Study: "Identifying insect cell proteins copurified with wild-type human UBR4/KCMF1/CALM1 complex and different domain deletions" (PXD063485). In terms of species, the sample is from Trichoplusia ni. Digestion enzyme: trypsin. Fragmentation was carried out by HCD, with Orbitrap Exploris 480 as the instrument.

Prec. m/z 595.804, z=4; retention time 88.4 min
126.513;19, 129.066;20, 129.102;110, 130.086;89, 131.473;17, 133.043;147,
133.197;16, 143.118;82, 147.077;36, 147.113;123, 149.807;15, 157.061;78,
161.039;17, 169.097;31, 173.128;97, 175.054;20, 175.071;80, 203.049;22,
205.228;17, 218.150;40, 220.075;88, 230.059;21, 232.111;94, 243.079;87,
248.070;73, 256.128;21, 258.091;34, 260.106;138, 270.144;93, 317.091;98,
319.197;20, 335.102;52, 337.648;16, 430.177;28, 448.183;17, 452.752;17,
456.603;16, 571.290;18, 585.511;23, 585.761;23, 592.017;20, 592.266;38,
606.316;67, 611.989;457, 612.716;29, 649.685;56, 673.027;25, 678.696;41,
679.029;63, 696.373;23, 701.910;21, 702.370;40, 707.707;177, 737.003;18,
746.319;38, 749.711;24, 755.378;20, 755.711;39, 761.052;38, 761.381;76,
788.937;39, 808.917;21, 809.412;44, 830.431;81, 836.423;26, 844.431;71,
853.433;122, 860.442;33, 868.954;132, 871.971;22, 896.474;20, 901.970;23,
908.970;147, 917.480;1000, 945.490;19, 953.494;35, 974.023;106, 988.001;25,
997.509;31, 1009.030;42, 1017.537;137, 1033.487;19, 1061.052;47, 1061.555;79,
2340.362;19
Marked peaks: 917.480 y14²⁺, 611.989 y14³⁺, 707.707 y17³⁺, 133.043 immonium C(cam), 908.970 y14-NH3²⁺, 260.106 b2, 1017.537 y16²⁺, 868.954 y13²⁺, 147.113 y1, 129.102 y1-H2O, 974.023 y15²⁺, 317.091 int C[Carbamidomethyl]SS-H2O, 232.111 a2, 130.086 y1-NH3, 220.075 int C[Carbamidomethyl]S-CO, 175.071 int SS, 1061.555 y17²⁺ M+1, 157.061 int SS-H2O, 761.381 y18³⁺ M+1, 248.070 int C[Carbamidomethyl]S, 679.029 y16³⁺ M+1, 649.685 y15³⁺, 335.102 int C[Carbamidomethyl]SS, 1061.052 y17²⁺, 1009.030 y16-NH3²⁺, 678.696 y16³⁺, 218.150 y2, 788.937 y12²⁺, 761.052 y18³⁺, 147.077 int SS-CO, 258.091 int PC[Carbamidomethyl], 860.442 y13-NH3²⁺, 230.059 int C[Carbamidomethyl]S-H2O, 319.197 y3, 448.183 int C[Carbamidomethyl]SSL
Shortlist:
  VC[Carbamidomethyl]SSLPC[Carbamidomethyl]LQRYLNRWQTAK (99%)
Calculated monoisotopic mass: 2379.1940 Da
Bonds covered: 10 of 18
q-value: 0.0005
Protein: Protein purity of essence (LOC113494523, A0A7E5VK81)
Protein's organism: Trichoplusia ni
Measured neutral mass: 2379.187 Da